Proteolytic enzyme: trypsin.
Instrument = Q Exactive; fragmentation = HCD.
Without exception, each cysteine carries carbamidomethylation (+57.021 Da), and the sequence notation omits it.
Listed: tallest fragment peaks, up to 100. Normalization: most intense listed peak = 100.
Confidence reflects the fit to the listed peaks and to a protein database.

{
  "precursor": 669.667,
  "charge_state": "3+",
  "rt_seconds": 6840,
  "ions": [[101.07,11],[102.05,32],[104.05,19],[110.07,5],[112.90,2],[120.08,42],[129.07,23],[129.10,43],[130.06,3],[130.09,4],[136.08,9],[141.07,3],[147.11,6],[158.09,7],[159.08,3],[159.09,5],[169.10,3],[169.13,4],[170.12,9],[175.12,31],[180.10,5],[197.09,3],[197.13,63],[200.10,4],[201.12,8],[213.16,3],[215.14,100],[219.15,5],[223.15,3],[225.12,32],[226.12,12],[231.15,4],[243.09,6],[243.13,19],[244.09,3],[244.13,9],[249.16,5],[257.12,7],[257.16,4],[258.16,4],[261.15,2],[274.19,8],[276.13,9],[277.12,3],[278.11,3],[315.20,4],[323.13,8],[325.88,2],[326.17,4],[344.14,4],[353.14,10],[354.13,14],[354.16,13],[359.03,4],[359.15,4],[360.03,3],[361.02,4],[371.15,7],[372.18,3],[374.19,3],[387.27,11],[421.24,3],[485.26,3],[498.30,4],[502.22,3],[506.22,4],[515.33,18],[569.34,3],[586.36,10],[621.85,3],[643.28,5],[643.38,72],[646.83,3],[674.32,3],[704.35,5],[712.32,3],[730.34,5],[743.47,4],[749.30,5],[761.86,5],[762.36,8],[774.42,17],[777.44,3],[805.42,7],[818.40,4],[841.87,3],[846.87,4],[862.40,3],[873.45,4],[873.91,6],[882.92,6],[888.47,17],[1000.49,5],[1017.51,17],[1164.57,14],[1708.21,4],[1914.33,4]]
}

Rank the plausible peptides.
EIELDDKFENMGAQLVR
Probability correct: 0.99
Competing matches: -

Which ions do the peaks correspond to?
{"101.07": "Q immonium", "102.05": "a1", "104.05": "M immonium", "120.08": "F immonium", "129.07": "int. GA", "158.09": "y1-NH3", "175.12": "y1", "200.10": "int. AQ", "213.16": "int. LV", "215.14": "a2", "225.12": "b2-H2O", "243.13": "b2", "244.09": "int. EN", "244.13": "int. DK", "257.12": "int. GAQ", "257.16": "y2-NH3", "274.19": "y2", "277.12": "int. FE", "344.14": "int. LDD", "354.16": "b3-H2O", "359.15": "int. DDK", "372.18": "b3", "387.27": "y3", "485.26": "b4", "498.30": "y4-NH3", "506.22": "int. DDKF", "515.33": "y4", "569.34": "y5-NH3", "586.36": "y5", "643.38": "y6", "646.83": "y11++", "704.35": "y12++", "761.86": "y13++", "762.36": "y13++ M+1", "774.42": "y7", "818.40": "y14++", "873.91": "y15-H2O++", "882.92": "y15++", "888.47": "y8", "1000.49": "y9-NH3", "1017.51": "y9", "1164.57": "y10"}

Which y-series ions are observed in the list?
y1, y2, y3, y4, y5, y6, y7, y8, y9, y10, y11, y12, y13, y14 and y15.

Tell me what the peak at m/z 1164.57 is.
The peak at m/z 1164.57 is assigned to y10, which represents the last 10 residues (FENMGAQLVR), charge 1+.

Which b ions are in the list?
b2, b3 and b4.